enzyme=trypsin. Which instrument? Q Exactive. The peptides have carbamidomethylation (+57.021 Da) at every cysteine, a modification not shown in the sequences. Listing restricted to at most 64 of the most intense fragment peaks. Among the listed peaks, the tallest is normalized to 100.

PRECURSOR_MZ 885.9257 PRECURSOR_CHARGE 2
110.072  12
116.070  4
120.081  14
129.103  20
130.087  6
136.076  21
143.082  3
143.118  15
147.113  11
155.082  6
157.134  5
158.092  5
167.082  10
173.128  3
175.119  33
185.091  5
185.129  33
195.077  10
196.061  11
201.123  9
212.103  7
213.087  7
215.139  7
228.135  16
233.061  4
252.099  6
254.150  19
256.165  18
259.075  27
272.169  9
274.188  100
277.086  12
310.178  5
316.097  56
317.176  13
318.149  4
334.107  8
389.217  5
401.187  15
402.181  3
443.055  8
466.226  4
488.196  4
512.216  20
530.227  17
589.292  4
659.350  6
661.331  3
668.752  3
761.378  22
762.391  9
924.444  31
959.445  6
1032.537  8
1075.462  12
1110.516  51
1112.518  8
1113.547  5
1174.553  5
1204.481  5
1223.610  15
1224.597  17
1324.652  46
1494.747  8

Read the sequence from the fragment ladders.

Precursor m/z 885.9257, charge 2+, neutral mass 1769.837 Da.

Reading from the C-terminal end, the y series starts at water plus a proton (19.018):
y1 175.119: +156.101 = R
y2 274.188: +99.069 = V
y3 389.217: +115.029 = D
y5 589.292: +200.075 = a gap that fits A + E (order open)
y7 761.378: +172.086 = a gap that fits A + T (order open)
y8 924.444: +163.066 = Y
y9 1110.516: +186.072 = W
y10 1223.610: +113.094 = L/I
y11 1324.652: +101.042 = T
y13 1494.747: +170.095 = a gap that fits A + V, or G + L/I (order open)
Taking the last y ion from MH+ leaves 276.10 = a gap that fits E + F, or E + M(+15.99) (order open)

Starting from a proton (1.007), the b series reads from the N-terminus:
b2 277.086: +276.079 = a gap that fits E + M(+15.99) (order open)
b3 334.107: +57.021 = G
b 661.331: +327.224 = residues left unassigned

b 334.107 plus y 1324.652 differs from the neutral mass plus two protons by 113.09 = L/I

That gives [276.079]GLTLWY[172.086][200.075]DVR; these steps do not settle the rest. Leu and Ile weigh the same, so both are written L.

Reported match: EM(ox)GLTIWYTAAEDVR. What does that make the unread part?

EM(ox) weighs 276.078, for the gap of 276.079.
TA weighs 172.085, for the gap of 172.086.
AE weighs 200.080, for the gap of 200.075.
Its calculated mass is 1769.829 Da, and the precursor gives 1769.837.

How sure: 99%
Peak assignments:
| m/z | ion |
|---|---|
| 136.08 | Y immonium |
| 143.08 | int(AA) |
| 158.09 | y(1)-NH3 |
| 175.12 | y(1) |
| 213.09 | b(2)-CH4SO |
| 215.14 | int(LT) |
| 259.08 | b(2)-H2O |
| 274.19 | y(2) |
| 277.09 | b(2) |
| 316.10 | b(3)-H2O |
| 318.15 | int(M(ox)GL) |
| 334.11 | b(3) |
| 389.22 | y(3) |
| 530.23 | b(5)-H2O |
| 589.29 | y(5) |
| 661.33 | b(6) |
| 761.38 | y(7) |
| 924.44 | y(8) |
| 1110.52 | y(9) |
| 1223.61 | y(10) |
| 1324.65 | y(11) |
| 1494.75 | y(13) |